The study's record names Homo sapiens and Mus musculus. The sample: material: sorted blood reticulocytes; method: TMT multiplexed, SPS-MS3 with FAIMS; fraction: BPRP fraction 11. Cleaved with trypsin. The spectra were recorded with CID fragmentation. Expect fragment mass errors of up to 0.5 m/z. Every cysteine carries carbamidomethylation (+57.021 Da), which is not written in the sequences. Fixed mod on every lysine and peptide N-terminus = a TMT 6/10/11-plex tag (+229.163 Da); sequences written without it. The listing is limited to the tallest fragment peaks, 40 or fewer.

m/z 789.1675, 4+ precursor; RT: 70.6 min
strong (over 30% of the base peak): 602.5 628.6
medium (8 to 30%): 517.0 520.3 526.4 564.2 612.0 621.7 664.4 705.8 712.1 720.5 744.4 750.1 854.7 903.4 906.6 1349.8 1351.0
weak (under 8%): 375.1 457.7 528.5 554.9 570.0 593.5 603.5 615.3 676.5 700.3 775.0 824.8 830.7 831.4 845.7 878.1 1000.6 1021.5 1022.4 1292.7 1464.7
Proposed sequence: EKPELAEPSHLN[Deamidated]GPSSDLEAAFLSR
Confidence: very likely, 95%
Mods: deamidation on N12
Chemical formula: C133[13C]8H223N33[15N]2O46
Theoretical neutral mass: 3152.6396 Da
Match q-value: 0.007
Protein's organism: Mus musculus
Peaks accounted for:
375.1,y3
528.5,b5²⁺
564.2,b6²⁺
593.5,y5
602.5,b12³⁺
621.7,b13³⁺
628.6,b7²⁺
664.4,y6
712.1,b16³⁺
720.5,b9²⁺
750.1,b17³⁺
845.7,b11²⁺
854.7,b20³⁺
903.4,b12²⁺
906.6,y8
1021.5,y9
1292.7,y12
1349.8,y13
1351.0,y13+i
1464.7,y14